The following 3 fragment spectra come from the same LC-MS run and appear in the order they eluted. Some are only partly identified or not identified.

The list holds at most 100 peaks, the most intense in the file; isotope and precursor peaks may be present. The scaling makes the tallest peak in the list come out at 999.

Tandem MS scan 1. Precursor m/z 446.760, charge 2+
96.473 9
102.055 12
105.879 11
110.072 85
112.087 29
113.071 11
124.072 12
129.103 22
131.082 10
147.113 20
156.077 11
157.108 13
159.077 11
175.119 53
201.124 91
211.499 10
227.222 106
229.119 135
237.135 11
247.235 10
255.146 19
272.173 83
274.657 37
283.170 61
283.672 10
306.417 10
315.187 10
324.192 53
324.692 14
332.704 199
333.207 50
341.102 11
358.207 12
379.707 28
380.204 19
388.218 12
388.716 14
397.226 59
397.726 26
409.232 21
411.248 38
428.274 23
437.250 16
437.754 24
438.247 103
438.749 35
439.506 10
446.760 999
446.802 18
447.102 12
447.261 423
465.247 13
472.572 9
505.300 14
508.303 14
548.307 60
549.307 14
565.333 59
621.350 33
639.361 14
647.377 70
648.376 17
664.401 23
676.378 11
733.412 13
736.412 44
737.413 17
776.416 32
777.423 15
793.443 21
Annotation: 175.119: y1 +R, 272.173: y2 +P, 409.232: y3 +H, 508.303: y4 +V, 664.401: y5 +R, 332.704: y5 2+, 229.119: b2 +LD, 621.350: b5 +RVH, 157.108: y1-H2O, 255.146: y2-NH3, 647.377: y5-NH3, 324.192: y5-NH3 2+, 201.124: a2, 437.754: precursor-H2O 2+, 438.247: precursor-NH3 2+, 446.760: precursor 2+, 237.135: int. VH, 110.072: H immonium, 112.087: R-NH3 immonium, 324.692: y5-NH3 2+ isotope, 333.207: y5 2+ isotope, 438.749: precursor-NH3 2+ isotope, 447.261: precursor 2+ isotope, 648.376: y5-NH3 isotope
Match: LDRVHPR
Match confidence: leaning, 75%

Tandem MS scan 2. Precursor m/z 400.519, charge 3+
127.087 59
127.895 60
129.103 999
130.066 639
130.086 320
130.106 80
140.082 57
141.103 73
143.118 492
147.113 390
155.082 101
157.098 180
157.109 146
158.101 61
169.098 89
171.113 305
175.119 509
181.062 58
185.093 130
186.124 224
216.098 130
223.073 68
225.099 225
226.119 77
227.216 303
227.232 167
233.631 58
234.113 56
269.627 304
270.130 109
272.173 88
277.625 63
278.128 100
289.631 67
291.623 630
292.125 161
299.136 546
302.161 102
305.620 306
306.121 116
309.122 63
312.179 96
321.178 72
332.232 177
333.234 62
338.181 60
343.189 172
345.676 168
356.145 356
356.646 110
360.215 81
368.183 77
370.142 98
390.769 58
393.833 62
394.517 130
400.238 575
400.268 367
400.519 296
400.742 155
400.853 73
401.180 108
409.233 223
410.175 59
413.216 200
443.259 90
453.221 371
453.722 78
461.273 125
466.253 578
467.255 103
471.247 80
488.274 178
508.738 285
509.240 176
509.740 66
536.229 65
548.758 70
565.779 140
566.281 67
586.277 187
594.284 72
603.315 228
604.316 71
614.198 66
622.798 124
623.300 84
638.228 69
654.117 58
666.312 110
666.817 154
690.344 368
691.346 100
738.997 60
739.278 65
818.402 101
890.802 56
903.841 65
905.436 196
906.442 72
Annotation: none made
Match: unknown

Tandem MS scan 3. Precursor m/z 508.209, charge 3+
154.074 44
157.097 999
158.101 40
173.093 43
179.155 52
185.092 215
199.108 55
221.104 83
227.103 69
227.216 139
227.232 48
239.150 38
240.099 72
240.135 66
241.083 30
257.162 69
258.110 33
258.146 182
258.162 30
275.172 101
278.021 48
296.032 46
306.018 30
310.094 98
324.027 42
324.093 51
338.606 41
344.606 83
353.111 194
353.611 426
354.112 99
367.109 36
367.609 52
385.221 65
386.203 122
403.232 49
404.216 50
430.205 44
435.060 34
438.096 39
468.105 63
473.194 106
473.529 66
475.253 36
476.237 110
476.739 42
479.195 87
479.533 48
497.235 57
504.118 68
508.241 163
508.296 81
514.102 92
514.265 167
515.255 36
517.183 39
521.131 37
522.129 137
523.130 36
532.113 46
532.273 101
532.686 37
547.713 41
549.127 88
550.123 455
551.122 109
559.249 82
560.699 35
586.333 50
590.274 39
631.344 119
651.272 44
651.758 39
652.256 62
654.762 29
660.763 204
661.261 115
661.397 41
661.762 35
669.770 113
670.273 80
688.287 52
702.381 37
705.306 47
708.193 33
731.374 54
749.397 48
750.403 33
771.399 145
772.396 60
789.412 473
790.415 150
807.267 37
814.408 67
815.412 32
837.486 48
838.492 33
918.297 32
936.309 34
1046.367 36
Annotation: none made
Match: none found

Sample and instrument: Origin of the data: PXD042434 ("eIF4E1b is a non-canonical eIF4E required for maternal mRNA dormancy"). Species: Danio rerio. Anti-GFP agarose immunoprecipitation from oocyte or embryo lysates, on-bead tryptic digestion; nanoLC (PepMap C18, 120 min gradient) on Orbitrap Exploris 480 or Orbitrap Eclipse with FAIMS, data-dependent acquisition. For digestion, trypsin was used. Fragmented by HCD.